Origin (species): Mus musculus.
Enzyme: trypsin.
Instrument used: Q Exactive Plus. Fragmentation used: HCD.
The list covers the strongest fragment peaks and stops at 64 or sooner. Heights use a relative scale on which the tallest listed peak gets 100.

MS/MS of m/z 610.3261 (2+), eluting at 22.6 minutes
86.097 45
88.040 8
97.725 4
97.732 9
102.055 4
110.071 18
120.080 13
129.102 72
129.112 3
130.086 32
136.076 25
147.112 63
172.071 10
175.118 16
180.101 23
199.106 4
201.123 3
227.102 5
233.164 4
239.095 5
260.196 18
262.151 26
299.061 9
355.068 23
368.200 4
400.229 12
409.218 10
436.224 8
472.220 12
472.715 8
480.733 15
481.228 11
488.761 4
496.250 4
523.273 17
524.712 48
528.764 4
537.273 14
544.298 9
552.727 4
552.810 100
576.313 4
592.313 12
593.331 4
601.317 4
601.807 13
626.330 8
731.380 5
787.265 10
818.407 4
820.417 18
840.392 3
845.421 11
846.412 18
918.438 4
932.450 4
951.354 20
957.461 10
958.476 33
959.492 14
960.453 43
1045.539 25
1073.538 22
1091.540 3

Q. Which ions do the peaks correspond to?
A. {"y1": 147.112, "y2": 260.196, "y7": 820.417, "y8++": 488.761, "y9++": 552.810, "b3": 400.229, "b5": 626.330, "b7": 846.412, "b8": 960.453, "b8++": 480.733, "b9": 1073.538, "b9++": 537.273, "y1-H2O": 129.102, "y1-NH3": 130.086, "y8-NH3": 959.492, "y9-NH3++": 544.298, "b2-NH3": 227.102, "b8-NH3++": 472.220, "b9-NH3++": 528.764, "a1": 88.040, "a9": 1045.539, "p-H2O++": 601.317, "p-NH3++": 601.807, "imm L/I": 86.097, "imm E": 102.055, "imm R": 129.112, "imm Y": 136.076}

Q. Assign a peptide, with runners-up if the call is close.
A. DKRPEGYNLK - 99%

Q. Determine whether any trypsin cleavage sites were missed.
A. 1 (after K2).

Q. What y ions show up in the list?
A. y1, y2, y7, y8 and y9.

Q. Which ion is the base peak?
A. That peak, m/z 552.810, is y9++: the last 9 residues (KRPEGYNLK), charge 2+.